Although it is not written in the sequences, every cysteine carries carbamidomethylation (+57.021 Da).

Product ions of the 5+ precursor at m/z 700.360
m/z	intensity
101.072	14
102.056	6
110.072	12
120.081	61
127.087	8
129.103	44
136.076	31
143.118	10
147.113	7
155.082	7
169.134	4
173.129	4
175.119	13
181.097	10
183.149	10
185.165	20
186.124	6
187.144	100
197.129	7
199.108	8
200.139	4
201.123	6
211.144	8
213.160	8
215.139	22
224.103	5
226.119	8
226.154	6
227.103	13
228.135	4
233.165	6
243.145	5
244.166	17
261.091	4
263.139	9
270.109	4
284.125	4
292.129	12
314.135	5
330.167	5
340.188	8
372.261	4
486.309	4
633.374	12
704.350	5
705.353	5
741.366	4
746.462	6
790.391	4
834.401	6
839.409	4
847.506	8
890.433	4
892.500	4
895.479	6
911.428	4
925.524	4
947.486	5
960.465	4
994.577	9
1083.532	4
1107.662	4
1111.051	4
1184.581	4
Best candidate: TLDGPESNPLEVHEEPLSGKMEIFTLFNKPK with an M+1 precursor
Match confidence: 90%
Modifications: none | Chemical formula: C157H246N38O50S | Calculated monoisotopic mass: 3495.7596 Da | Backbone bonds with an ion: 12 of 30 | Species: Homo sapiens | Measured neutral mass: 3496.764 Da (M+1 peak) | Order not shown by the fragments: T1-L2, G4-E15, P16-E22
Labelled peaks: 102.056 (imm. E), 110.072 (imm. H), 120.081 (imm. F), 127.087 (internal GP-CO), 129.103 (y1-H2O), 147.113 (y1), 155.082 (internal GP), 173.129 (internal LS-CO), 183.149 (internal PL-CO), 186.124 (internal GK), 187.144 (a2), 197.129 (b2-H2O), 199.108 (internal PE-CO), 201.123 (internal LS), 211.144 (internal PL), 215.139 (b2), 226.154 (y2-H2O), 227.103 (internal PE), 243.145 (internal NK), 244.166 (y2), 261.091 (internal ME), 270.109 (internal DGP), 284.125 (internal GPE), 314.135 (internal PES), 330.167 (b3), 340.188 (internal PLE), 372.261 (y3), 486.309 (y4), 633.374 (y5), 746.462 (y6), 847.506 (y7), 925.524 (y16++), 994.577 (y8), 1107.662 (y9)

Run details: The sample comes from Homo sapiens. Sample details: material: peripheral blood mononuclear cells; treatment: untreated control; extract: nuclear proteins; method: Q Exactive LC-MS/MS. The peptides result from digestion with trypsin. Which fragmentation method? HCD.